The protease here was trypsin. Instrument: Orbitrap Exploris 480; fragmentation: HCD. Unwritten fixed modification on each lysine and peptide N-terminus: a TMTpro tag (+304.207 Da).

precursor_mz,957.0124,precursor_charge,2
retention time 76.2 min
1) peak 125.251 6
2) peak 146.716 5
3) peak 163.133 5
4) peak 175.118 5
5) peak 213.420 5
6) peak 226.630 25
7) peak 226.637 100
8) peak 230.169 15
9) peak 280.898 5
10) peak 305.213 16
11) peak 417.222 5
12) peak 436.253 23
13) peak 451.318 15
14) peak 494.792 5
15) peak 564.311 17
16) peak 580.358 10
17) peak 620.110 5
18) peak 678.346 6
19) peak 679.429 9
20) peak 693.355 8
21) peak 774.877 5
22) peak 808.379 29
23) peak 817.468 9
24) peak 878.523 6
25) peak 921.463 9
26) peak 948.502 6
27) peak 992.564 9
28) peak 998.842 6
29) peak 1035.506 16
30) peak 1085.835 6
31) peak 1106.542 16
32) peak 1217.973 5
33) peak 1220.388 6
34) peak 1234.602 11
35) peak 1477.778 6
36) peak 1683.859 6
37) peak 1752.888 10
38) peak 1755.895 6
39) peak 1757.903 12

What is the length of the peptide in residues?
11 residues long.

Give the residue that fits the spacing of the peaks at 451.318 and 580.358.
Taking the difference yields 129.040, in agreement with glutamate (E), residue mass 129.043.

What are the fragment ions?
y1: 451.318
y2: 580.358
y3: 679.429
y5: 878.523
y6: 992.564
y10: 1477.778
b1: 436.253
b2: 564.311
b3: 693.355
b4: 808.379
b5: 921.463
b6: 1035.506
b7: 1106.542
b8: 1234.602
precursor-NH3++: 948.502
cleaved tag: 305.213

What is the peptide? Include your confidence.
- MQEDLNAQVEK (prob. 99%)

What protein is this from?
Selenoprotein S (Selenos, Q9BCZ4), residues 89 to 99.